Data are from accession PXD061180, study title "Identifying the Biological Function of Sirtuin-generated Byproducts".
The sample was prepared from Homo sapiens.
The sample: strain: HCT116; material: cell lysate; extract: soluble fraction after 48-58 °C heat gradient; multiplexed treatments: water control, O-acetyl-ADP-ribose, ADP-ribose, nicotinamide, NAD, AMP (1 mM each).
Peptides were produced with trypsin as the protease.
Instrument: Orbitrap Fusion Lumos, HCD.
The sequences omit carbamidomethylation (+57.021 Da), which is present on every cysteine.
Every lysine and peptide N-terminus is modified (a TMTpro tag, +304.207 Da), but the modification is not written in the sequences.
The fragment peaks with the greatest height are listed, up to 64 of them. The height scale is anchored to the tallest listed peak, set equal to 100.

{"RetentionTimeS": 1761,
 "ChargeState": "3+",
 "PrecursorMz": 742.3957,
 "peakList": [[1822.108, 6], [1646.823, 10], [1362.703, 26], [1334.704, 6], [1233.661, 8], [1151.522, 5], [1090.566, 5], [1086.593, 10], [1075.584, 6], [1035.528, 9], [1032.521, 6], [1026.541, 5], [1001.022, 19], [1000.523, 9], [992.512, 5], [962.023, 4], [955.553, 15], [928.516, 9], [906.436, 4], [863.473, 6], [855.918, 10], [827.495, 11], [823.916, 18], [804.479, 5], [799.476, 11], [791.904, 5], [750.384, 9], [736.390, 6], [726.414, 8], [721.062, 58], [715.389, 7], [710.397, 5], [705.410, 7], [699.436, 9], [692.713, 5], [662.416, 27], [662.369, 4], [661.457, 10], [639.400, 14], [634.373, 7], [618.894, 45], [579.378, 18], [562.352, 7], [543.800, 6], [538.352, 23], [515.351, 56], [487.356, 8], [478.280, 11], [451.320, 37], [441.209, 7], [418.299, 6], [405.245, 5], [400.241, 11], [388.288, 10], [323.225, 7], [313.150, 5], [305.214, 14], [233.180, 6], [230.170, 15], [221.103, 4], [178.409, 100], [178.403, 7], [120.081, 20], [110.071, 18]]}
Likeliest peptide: PLPSQQMFEHM(ox)QK (near certain)
Modified residues: oxidation on M11; Intensity explained: 53%; Bond coverage: 10 of 12; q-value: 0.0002; Source protein: Protein disulfide-isomerase TMX3 (TMX3, Q96JJ7); Protein's organism: Homo sapiens; Stretches of unproven order: P1-L2, P3-S4
Marked peaks: 110.071: imm(H) | 120.081: imm(F) | 305.214: cleaved tag | 313.150: int PSQ | 441.209: int PSQQ | 451.320: y1 | 487.356: a2 | 515.351: b2 | 562.352: y2-NH3 | 579.378: y2 | 662.416: y3-CH4SO | 699.436: b4 | 721.062: prec-CH4SO(3+) | 726.414: y3 | 736.390: prec-H2O(3+) | 750.384: b10(2+) | 799.476: y4-CH4SO | 823.916: y11-CH4SO(2+) | 827.495: b5 | 855.918: y11(2+) | 863.473: y4 | 928.516: y5-CH4SO | 955.553: b6 | 992.512: y5 | 1075.584: y6-CH4SO | 1086.593: b7 | 1233.661: b8 | 1334.704: a9 | 1362.703: b9 | 1646.823: y11-CH4SO